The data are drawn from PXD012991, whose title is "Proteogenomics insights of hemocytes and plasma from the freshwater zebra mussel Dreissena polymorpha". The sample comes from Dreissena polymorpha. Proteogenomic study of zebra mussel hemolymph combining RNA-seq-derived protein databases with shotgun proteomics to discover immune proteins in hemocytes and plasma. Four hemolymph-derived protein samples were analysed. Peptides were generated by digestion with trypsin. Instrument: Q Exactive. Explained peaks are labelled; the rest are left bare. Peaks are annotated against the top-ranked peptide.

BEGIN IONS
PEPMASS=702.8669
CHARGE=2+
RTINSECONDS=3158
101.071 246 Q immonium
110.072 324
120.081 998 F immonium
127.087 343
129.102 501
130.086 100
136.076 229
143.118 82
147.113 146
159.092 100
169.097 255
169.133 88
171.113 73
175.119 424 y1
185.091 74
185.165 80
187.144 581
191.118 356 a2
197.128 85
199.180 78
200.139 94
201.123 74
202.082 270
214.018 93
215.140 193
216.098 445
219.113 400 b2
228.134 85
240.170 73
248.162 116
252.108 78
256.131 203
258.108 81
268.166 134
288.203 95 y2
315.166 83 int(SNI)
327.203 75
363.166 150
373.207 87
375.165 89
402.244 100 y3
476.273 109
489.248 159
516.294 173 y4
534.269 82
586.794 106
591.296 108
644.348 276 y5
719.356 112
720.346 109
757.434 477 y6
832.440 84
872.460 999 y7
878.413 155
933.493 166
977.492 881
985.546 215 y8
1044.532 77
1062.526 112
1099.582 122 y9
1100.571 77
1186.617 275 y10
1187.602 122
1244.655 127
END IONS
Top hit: FASNIDLQNNIR, very strong, 99%
PTMs: none
Chemical formula: C60H97N19O20
Calculated mass: 1403.7157 Da
Error: +2.5 ppm
Share of listed intensity explained: 39%
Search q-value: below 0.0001
Protein match: Uncharacterized protein (DPMN_108715, A0A9D4K9F4)
Protein positions: 1016-1027
Neutral mass: 1403.719 Da
Stretches of unproven order: F1-A2